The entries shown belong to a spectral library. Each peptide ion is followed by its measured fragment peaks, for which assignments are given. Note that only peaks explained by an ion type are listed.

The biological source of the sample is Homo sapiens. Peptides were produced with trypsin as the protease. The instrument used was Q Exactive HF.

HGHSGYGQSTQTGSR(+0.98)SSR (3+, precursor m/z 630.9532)
m/z: 136.076 | int: 194 | annotation: immonium Y / m/z: 171.076 | int: 188 | annotation: internal-ST-H2O / m/z: 175.120 | int: 163 | annotation: y1 / m/z: 186.088 | int: 165 | annotation: internal-GQ
m/z: 189.087 | int: 109 | annotation: internal-ST / m/z: 195.088 | int: 366 | annotation: b2 / m/z: 212.102 | int: 145 | annotation: internal-TQ-H2O / m/z: 230.113 | int: 165 | annotation: internal-TQ
m/z: 262.151 | int: 167 | annotation: y2 / m/z: 314.137 | int: 322 | annotation: b3-H2O / m/z: 332.147 | int: 149 | annotation: b3 / m/z: 349.182 | int: 438 | annotation: y3
m/z: 412.676 | int: 439 | annotation: b8 2+ / m/z: 476.202 | int: 158 | annotation: b5 / m/z: 633.295 | int: 193 | annotation: y6-NH3 / m/z: 639.264 | int: 267 | annotation: b6
m/z: 650.323 | int: 867 | annotation: y6 / m/z: 696.283 | int: 353 | annotation: b7 / m/z: 734.340 | int: 361 | annotation: y7-NH3 / m/z: 751.372 | int: 1000 | annotation: y7
m/z: 824.341 | int: 473 | annotation: b8 / m/z: 862.407 | int: 312 | annotation: y8-NH3 / m/z: 879.434 | int: 464 | annotation: y8 / m/z: 911.374 | int: 148 | annotation: b9
m/z: 963.448 | int: 113 | annotation: y9-NH3 / m/z: 980.474 | int: 246 | annotation: y9 / m/z: 994.416 | int: 277 | annotation: b10-H2O / m/z: 1050.486 | int: 103 | annotation: y10-NH3
m/z: 1067.510 | int: 200 | annotation: y10
Estimated confidence: high, 90%

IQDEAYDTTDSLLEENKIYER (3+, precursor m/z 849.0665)
m/z: 175.119 | int: 473 | annotation: y1 / m/z: 225.123 | int: 451 | annotation: b2-NH3 / m/z: 242.149 | int: 986 | annotation: b2 / m/z: 244.092 | int: 329 | annotation: internal-QD
m/z: 245.076 | int: 296 | annotation: internal-DE / m/z: 316.113 | int: 475 | annotation: internal-DEA / m/z: 357.176 | int: 411 | annotation: b3 / m/z: 373.133 | int: 240 | annotation: internal-QDE
m/z: 467.221 | int: 443 | annotation: y3 / m/z: 697.370 | int: 245 | annotation: y11 2+ / m/z: 822.450 | int: 206 | annotation: y6 / m/z: 855.931 | int: 474 | annotation: y14 2+
m/z: 913.443 | int: 696 | annotation: y15 2+ / m/z: 951.491 | int: 360 | annotation: y7 / m/z: 994.975 | int: 654 | annotation: y16 2+ / m/z: 1030.493 | int: 487 | annotation: y17 2+
m/z: 1080.529 | int: 695 | annotation: y8 / m/z: 1095.015 | int: 266 | annotation: y18 2+ / m/z: 1095.512 | int: 401 | annotation: y18 2+ iso1 / m/z: 1152.527 | int: 1000 | annotation: y19 2+
m/z: 1193.612 | int: 614 | annotation: y9 / m/z: 1393.729 | int: 360 | annotation: y11 / m/z: 1508.752 | int: 225 | annotation: y12
Estimated confidence: very high, 99%